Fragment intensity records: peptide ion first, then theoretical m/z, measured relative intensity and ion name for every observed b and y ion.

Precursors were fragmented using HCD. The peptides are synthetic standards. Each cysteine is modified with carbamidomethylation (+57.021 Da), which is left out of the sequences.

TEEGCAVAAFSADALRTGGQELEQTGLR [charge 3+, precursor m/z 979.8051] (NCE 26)
- 175.119 7 (y1)
- 231.098 109 (b2)
- 360.140 39 (b3)
- 417.162 10 (b4)
- 577.192 12 (b5)
- 648.229 39 (b6)
- 722.879 27 (y13 2+)
- 747.298 36 (b7)
- 779.421 22 (y14 2+)
- 814.939 87 (y15 2+)
- 818.335 11 (b8)
- 872.453 40 (y16 2+)
- 889.372 13 (b9)
- 907.971 59 (y17 2+)
- 951.487 193 (y18 2+)
- 1025.022 311 (y19 2+)
- 1060.540 418 (y20 2+)
- 1096.059 999 (y21 2+)
- 1145.593 410 (y22 2+)
- 1181.111 313 (y23 2+)
- 1261.127 101 (y24 2+)
- 1289.638 294 (y25 2+)
- 1354.159 194 (y26 2+)

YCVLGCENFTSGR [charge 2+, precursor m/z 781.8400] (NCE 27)
- 175.119 12 (y1)
- 232.140 26 (y2)
- 319.172 89 (y3)
- 324.101 610 (b2)
- 420.220 91 (y4)
- 423.170 500 (b3)
- 485.706 10 (y8 2+)
- 536.254 67 (b4)
- 567.289 45 (y5)
- 570.759 16 (y10 2+)
- 593.275 21 (b5)
- 620.293 44 (y11 2+)
- 681.331 82 (y6)
- 700.308 47 (y12 2+)
- 810.374 105 (y7)
- 882.348 11 (b7)
- 970.405 206 (y8)
- 1027.426 999 (y9)
- 1140.510 720 (y10)
- 1239.579 431 (y11)
- 1399.609 17 (y12)

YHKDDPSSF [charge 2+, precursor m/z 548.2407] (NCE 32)
- 166.086 934 (y1)
- 253.118 954 (y2)
- 301.130 999 (b2)
- 330.143 102 (b5 2+)
- 340.150 62 (y3)
- 378.669 126 (b6 2+)
- 422.185 300 (b7 2+)
- 429.224 87 (b3)
- 437.203 450 (y4)
- 465.701 288 (b8 2+)
- 466.709 558 (y8 2+)
- 544.251 131 (b4)
- 552.230 30 (y5)
- 659.278 801 (b5)
- 667.257 5 (y6)
- 756.331 81 (b6)
- 795.352 500 (y7)
- 843.363 233 (b7)
- 930.395 143 (b8)
- 932.411 102 (y8)

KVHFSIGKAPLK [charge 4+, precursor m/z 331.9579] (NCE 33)
- 147.113 999 (y1)
- 179.128 372 (y3 2+)
- 214.647 24 (y4 2+)
- 228.171 50 (b2)
- 260.197 627 (y2)
- 300.169 39 (b5 2+)
- 307.205 21 (y6 2+)
- 357.250 746 (y3)
- 365.230 171 (b3)
- 407.263 22 (y8 2+)
- 428.287 275 (y4)
- 512.298 44 (b4)
- 556.382 30 (y5)
- 599.330 41 (b5)
- 613.403 218 (y6)
- 726.487 30 (y7)
- 769.436 40 (b7)

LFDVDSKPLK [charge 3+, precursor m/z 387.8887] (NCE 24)
- 147.113 232 (y1)
- 261.160 125 (b2)
- 286.692 343 (y5 2+)
- 344.205 86 (y6 2+)
- 357.250 346 (y3)
- 376.187 121 (b3)
- 393.740 297 (y7 2+)
- 451.253 733 (y8 2+)
- 524.787 999 (y9 2+)
- 572.377 198 (y5)
- 687.404 677 (y6)
- 786.472 319 (y7)
- 901.499 140 (y8)

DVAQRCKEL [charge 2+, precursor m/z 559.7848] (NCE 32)
- 132.102 64 (y1)
- 215.103 519 (b2)
- 286.140 99 (b3)
- 417.219 63 (y6 2+)
- 452.737 412 (y7 2+)
- 494.237 817 (b8 2+)
- 502.271 159 (y8 2+)
- 570.299 67 (b5)
- 705.371 153 (y5)
- 730.330 99 (b6)
- 833.430 334 (y6)
- 858.425 314 (b7)
- 904.467 999 (y7)

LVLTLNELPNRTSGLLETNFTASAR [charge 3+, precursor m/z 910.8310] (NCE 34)
- 175.119 333 (y1)
- 213.160 944 (b2)
- 326.244 158 (b3)
- 333.188 70 (y3)
- 404.225 131 (y4)
- 427.292 151 (b4)
- 505.273 166 (y5)
- 652.341 196 (y6)
- 766.384 150 (y7)
- 811.467 49 (b15 2+)
- 812.426 63 (y15 2+)
- 867.432 332 (y8)
- 869.448 84 (y16 2+)
- 917.974 999 (y17 2+)
- 974.516 537 (y18 2+)
- 996.474 307 (y9)
- 1039.037 297 (y19 2+)
- 1096.059 767 (y20 2+)
- 1109.559 155 (y10)
- 1152.601 602 (y21 2+)
- 1203.125 622 (y22 2+)
- 1222.643 64 (y11)
- 1259.667 593 (y23 2+)

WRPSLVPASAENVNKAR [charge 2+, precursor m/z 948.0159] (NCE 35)
- 175.119 474 (y1)
- 246.156 74 (y2)
- 343.188 865 (b2)
- 374.251 65 (y3)
- 488.294 42 (y4)
- 527.273 29 (b4)
- 533.296 22 (b10 2+)
- 578.807 91 (y11 2+)
- 587.362 33 (y5)
- 597.817 19 (b11 2+)
- 640.357 110 (b5)
- 701.405 256 (y6)
- 739.425 291 (b6)
- 776.926 75 (y15 2+)
- 825.442 49 (b15 2+)
- 830.448 34 (y7)
- 854.976 121 (y16 2+)
- 860.960 83 (b16 2+)
- 901.485 48 (y8)
- 907.515 62 (b8)
- 988.517 64 (y9)
- 994.547 29 (b9)
- 1059.554 56 (y10)
- 1065.584 47 (b10)
- 1156.607 999 (y11)
- 1194.627 128 (b11)
- 1255.675 165 (y12)
- 1308.670 88 (b12)
- 1368.759 49 (y13)
- 1521.781 59 (b14)
- 1552.844 833 (y15)
- 1720.913 33 (b16)

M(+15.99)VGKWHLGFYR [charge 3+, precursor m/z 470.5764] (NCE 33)
- 175.119 252 (y1)
- 243.129 6 (y3 2+)
- 247.111 48 (b2)
- 309.657 57 (b5 2+)
- 328.182 27 (y5 2+)
- 338.182 92 (y2)
- 378.187 42 (b6 2+)
- 396.711 154 (y6 2+)
- 485.251 111 (y3)
- 489.751 113 (y7 2+)
- 542.272 999 (y4)
- 553.798 30 (y8 2+)
- 582.309 276 (y9 2+)
- 618.305 77 (b10 2+)
- 618.307 77 (b5)
- 631.843 80 (y10 2+)
- 655.356 598 (y5)
- 755.366 32 (b6)
- 792.415 390 (y6)
- 978.494 84 (y7)

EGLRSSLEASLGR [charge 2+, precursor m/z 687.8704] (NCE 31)
- 175.119 190 (y1)
- 187.071 36 (b2)
- 232.140 55 (y2)
- 300.155 36 (b3)
- 345.224 41 (y3)
- 432.257 40 (y4)
- 456.257 77 (b4)
- 472.246 32 (b9 2+)
- 503.294 262 (y5)
- 515.762 25 (b10 2+)
- 594.838 34 (y11 2+)
- 623.349 999 (y12 2+)
- 632.336 96 (y6)
- 743.405 45 (b7)
- 745.420 42 (y7)
- 832.452 107 (y8)
- 872.447 183 (b8)
- 919.484 241 (y9)
- 943.484 56 (b9)
- 1030.516 88 (b10)
- 1143.600 41 (b11)
- 1200.622 115 (b12)

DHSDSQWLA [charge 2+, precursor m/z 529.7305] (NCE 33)
- 203.139 419 (y2)
- 253.093 269 (b2)
- 335.625 17 (b6 2+)
- 340.125 88 (b3)
- 389.218 18 (y3)
- 428.665 80 (b7 2+)
- 455.152 156 (b4)
- 542.184 154 (b5)
- 670.243 999 (b6)
- 856.322 559 (b7)

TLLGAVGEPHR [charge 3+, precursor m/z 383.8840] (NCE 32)
- 175.119 231 (y1)
- 205.119 112 (y3 2+)
- 215.139 376 (b2)
- 298.151 44 (y5 2+)
- 312.178 69 (y2)
- 328.223 9 (b3)
- 347.685 174 (y6 2+)
- 383.204 93 (y7 2+)
- 409.231 744 (y3)
- 411.714 79 (y8 2+)
- 456.282 14 (b5)
- 468.257 28 (y9 2+)
- 538.273 79 (y4)
- 595.295 999 (y5)
- 694.363 254 (y6)
- 765.400 96 (y7)
- 822.422 295 (y8)